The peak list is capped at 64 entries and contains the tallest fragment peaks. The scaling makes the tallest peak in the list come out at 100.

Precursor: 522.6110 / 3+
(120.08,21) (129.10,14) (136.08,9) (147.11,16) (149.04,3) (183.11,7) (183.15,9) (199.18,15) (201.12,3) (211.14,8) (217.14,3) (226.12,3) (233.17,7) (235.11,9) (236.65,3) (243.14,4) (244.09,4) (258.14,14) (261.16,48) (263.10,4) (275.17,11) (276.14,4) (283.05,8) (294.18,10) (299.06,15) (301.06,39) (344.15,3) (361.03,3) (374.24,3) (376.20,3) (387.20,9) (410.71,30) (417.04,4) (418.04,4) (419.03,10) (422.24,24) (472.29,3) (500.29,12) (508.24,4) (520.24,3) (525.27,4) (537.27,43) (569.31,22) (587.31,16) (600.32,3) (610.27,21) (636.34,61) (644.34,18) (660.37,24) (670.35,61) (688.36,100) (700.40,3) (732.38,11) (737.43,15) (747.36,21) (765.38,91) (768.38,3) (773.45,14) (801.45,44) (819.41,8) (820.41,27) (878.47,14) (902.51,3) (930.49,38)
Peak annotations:
147.11 → y(1)
275.17 → y(2)
422.24 → y(3)
537.27 → y(4)
636.34 → y(5)
765.38 → y(6)
878.47 → y(7)
387.20 → b(3)
500.29 → b(4)
587.31 → b(5)
688.36 → b(6)
801.45 → b(7)
930.49 → b(8)
129.10 → y(1)-H2O
258.14 → y(2)-NH3
520.24 → y(4)-NH3
747.36 → y(6)-H2O
525.27 → y(9)-NH3^2+
569.31 → b(5)-H2O
670.35 → b(6)-H2O
472.29 → a(4)
660.37 → a(6)
773.45 → a(7)
183.11 → internal LS-H2O
201.12 → internal LS
235.11 → internal DF-CO
243.14 → internal EL
263.10 → internal DF
276.14 → internal FQ
344.15 → internal EVD
120.08 → Imm-F
Matches:
1. TRELSTLEVDFQK [secure, 99%]
Mods: none
Formula: C68H112N18O24
Monoisotopic mass: 1564.8097 Da
Matched intensity: 67%
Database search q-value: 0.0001
Precursor neutral mass: 1564.811 Da
Order not fixed by the main ion series: T1-E3

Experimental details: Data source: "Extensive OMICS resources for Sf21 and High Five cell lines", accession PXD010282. The study's record names Spodoptera frugiperda and Trichoplusia ni. Protease used: trypsin. Peaks come from MaxQuant's processed lists, in which most multiply charged fragments are given as 1+.